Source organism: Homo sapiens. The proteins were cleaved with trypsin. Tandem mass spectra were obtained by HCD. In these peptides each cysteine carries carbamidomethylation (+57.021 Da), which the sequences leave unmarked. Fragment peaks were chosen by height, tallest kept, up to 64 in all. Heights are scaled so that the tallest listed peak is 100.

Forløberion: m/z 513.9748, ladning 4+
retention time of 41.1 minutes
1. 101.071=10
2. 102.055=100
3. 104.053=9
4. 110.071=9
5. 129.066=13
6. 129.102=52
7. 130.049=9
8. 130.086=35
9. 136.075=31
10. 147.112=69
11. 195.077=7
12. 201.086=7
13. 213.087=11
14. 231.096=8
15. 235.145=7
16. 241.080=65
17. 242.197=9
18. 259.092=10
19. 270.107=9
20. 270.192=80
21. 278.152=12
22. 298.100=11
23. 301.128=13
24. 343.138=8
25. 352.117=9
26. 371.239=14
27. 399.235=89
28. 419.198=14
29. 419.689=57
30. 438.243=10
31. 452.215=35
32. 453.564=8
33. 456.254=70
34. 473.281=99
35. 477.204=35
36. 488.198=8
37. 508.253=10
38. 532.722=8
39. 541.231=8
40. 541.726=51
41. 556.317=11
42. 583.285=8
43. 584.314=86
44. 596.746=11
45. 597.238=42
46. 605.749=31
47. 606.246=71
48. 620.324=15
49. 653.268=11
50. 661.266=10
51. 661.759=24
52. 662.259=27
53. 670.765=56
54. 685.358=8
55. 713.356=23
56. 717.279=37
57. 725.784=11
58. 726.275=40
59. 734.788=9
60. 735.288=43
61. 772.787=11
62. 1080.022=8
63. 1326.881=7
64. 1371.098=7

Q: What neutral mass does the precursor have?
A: The neutral mass is 2051.870 Da, from (m/z − 1.00728) × 4.

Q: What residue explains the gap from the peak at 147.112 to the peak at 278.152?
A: Between the peaks lies a gap of 131.040, matching methionine (M), for which the residue mass is 131.040.

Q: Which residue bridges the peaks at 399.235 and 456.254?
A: Here the gap is 57.019, a match for glycine (G) with its residue mass of 57.021.

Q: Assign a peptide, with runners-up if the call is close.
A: RLEGQEEEEDN(deam)RDSSMK (confidence 99%)

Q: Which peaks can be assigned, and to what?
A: 101.07: Q immonium, 102.06: E immonium, 104.05: M immonium, 129.10: y(1)-H2O, 130.09: y(1)-NH3, 147.11: y(1), 231.10: int(EE-CO), 241.08: int(EE-H2O), 242.20: a(2), 259.09: int(EE), 270.19: b(2), 278.15: y(2), 371.24: a(3), 399.24: b(3), 419.69: y(7)^2, 438.24: b(4)-H2O, 452.22: y(4), 456.25: b(4), 477.20: y(8)^2, 532.72: y(9)-H2O^2, 541.73: y(9)^2, 556.32: a(5), 584.31: b(5), 597.24: y(10)-H2O^2, 606.25: y(10)^2, 661.76: y(11)-H2O^2, 662.26: y(11)-NH3^2, 670.77: y(11)^2, 685.36: a(6), 713.36: b(6), 726.28: y(12)-H2O^2, 735.29: y(12)^2